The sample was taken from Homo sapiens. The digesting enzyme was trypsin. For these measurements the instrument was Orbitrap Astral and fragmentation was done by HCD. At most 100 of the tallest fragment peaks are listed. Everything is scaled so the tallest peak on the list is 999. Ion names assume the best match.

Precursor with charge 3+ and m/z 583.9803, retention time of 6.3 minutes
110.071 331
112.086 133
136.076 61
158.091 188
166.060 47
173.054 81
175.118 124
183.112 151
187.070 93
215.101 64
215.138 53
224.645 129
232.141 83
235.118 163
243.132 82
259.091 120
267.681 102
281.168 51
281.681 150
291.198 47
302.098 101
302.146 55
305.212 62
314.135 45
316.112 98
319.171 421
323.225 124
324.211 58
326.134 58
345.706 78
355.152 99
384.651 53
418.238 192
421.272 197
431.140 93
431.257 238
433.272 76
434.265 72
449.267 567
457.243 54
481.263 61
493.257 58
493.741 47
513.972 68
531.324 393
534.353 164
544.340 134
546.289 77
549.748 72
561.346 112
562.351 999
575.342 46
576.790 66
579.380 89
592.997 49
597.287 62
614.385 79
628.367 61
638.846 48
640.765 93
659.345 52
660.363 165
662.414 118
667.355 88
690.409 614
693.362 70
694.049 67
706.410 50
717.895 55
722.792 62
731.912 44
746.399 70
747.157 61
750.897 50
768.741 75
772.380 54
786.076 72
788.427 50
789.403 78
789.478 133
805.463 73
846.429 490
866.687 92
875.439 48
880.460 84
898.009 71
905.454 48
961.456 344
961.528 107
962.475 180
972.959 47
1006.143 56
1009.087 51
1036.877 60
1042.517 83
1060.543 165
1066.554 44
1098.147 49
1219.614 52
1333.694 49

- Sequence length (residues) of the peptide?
  The peptide has 14 residues.

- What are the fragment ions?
  175.118 y1 +R, 232.141 y2 +G, 319.171 y3 +S, 418.238 y4 +V, 531.324 y5 +L, 660.363 y6 +E, 789.403 y7 +E, 846.429 y8 +G, 961.456 y9 +D, 449.267 b2 +(tmtpro)-GS, 562.351 b3 +I, 690.409 b4 +Q, 789.478 b5 +V, 961.528 b7 +DG, 1219.614 b9 +EE, 158.091 y1-NH3, 302.146 y3-NH3, 772.380 y7-NH3, 1042.517 y10-H2O, 431.257 b2-H2O, 544.340 b3-H2O, 421.272 a2, 534.353 a3, 662.414 a4, 173.054 internal DG, 187.070 internal GE, 215.101 internal VD, 215.138 internal EL-CO, 243.132 internal EL, 259.091 internal EE, 302.098 internal DGE, 316.112 internal GEE, 431.140 internal DGEE, 112.086 imm. R-NH3, 305.212 intact tag

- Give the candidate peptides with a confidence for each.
  1. (tmtpro)-GSIQVDGEELVSGR: 99%

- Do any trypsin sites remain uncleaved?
  Missed sites: 0.